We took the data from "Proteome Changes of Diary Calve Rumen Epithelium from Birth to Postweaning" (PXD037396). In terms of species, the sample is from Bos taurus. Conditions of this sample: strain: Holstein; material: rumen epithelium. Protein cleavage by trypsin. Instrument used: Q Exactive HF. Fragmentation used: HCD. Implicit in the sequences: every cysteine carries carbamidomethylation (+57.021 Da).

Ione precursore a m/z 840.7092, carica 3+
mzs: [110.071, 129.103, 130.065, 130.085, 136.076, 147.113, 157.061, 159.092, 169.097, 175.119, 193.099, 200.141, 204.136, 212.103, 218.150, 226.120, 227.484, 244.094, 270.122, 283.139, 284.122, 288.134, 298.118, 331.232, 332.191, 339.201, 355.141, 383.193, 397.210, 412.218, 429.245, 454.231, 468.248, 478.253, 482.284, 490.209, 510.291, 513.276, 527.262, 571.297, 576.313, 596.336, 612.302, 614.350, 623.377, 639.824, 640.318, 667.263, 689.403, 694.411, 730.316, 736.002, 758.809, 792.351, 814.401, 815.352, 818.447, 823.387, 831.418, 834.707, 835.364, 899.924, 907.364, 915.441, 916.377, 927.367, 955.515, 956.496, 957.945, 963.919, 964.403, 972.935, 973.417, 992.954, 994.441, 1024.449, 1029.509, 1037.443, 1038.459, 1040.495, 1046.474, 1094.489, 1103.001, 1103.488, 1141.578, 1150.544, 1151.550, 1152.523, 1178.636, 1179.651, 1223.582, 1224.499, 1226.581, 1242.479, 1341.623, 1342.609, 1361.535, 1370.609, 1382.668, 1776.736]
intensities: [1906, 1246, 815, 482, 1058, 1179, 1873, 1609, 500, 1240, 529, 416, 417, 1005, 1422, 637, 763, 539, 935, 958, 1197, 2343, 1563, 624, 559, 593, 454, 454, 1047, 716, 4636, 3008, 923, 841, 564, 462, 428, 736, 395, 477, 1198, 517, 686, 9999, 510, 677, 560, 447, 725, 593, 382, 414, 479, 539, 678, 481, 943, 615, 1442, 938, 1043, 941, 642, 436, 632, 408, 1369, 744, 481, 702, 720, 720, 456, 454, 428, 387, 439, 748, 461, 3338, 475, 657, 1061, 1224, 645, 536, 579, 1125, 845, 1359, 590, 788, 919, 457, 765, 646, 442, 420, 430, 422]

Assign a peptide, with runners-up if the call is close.
EWGYADHNGPDHWHELFPNAK (prob. 99%)

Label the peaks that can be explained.
| m/z | ion |
|---|---|
| 110.07 | imm. H |
| 129.10 | y1-H2O |
| 130.09 | y1-NH3 |
| 136.08 | imm. Y |
| 147.11 | y1 |
| 159.09 | imm. W |
| 200.14 | y2-H2O |
| 218.15 | y2 |
| 283.14 | internal-PNA |
| 288.13 | a2 |
| 298.12 | b2-H2O |
| 332.19 | y3 |
| 355.14 | b3-H2O |
| 412.22 | y4-NH3 |
| 429.25 | y4 |
| 478.25 | y8(2+) |
| 527.26 | internal-HELF |
| 571.30 | y9(2+) |
| 576.31 | y5 |
| 639.82 | y10(2+) |
| 689.40 | y6 |
| 818.45 | y7 |
| 834.71 | parent-H2O(3+) |
| 899.92 | y15(2+) |
| 907.36 | b15-H2O(2+) |
| 916.38 | b15(2+) |
| 964.40 | b16-NH3(2+) |
| 992.95 | y17(2+) |
| 1037.44 | b17-H2O(2+) |
| 1094.49 | y19-NH3(2+) |
| 1103.00 | y19(2+) |
| 1141.58 | y9 |
| 1242.48 | b11 |
| 1361.54 | b12-H2O |